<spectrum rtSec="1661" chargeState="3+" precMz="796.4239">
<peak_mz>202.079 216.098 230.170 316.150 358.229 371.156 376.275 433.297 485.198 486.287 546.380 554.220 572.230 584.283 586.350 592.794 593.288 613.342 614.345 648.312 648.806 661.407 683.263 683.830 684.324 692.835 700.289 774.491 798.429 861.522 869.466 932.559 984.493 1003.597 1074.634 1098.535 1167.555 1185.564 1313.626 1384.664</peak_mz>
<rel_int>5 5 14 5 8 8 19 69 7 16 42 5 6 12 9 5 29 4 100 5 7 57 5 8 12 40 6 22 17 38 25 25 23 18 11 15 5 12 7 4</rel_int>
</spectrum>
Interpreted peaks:
376.275  y1 +K(+229.16)
433.297  y2 +G
546.380  y3 +L
661.407  y4 +D
774.491  y5 +L
861.522  y6 +S
932.559  y7 +A
1003.597  y8 +A
1074.634  y9 +A
358.229  b1 +(+229.16)-Q
486.287  b2 +Q
614.345  b3 +Q
798.429  b5 +PS
869.466  b6 +A
984.493  b7 +D
1098.535  b8 +N
1185.564  b9 +S
1313.626  b10 +Q
1384.664  b11 +A
1167.555  b9-H2O
586.350  a3
216.098  int SQ
316.150  int SLD
371.156  int PSAD
485.198  int PSADN
572.230  int PSADNS
230.170  cleaved tag
Proposed peptides:
#1 (+229.16)-QQQPSADNSQAAASLDLGK(+229.16) - 0.99
Modifications: a TMT 6/10/11-plex tag on the N-terminus and a TMT 6/10/11-plex tag on K19
Formula: C94[13C]8H169N27[15N]2O36
Precursor mass error: +0.2 ppm
Intensity explained: 80%
Cleavages seen: 17 of 18
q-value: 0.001
Precursor neutral mass: 2386.250 Da

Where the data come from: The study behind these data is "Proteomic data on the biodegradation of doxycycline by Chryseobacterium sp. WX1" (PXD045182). Sampled organism(s): Chryseobacterium sp. P567. Conditions of this sample: strain: WX1; material: cells; time: 24 h; medium: doxycycline degradation medium. Proteins were cut into peptides with trypsin. Mass spectrometer: Orbitrap Exploris 480. Fragmentation method: HCD.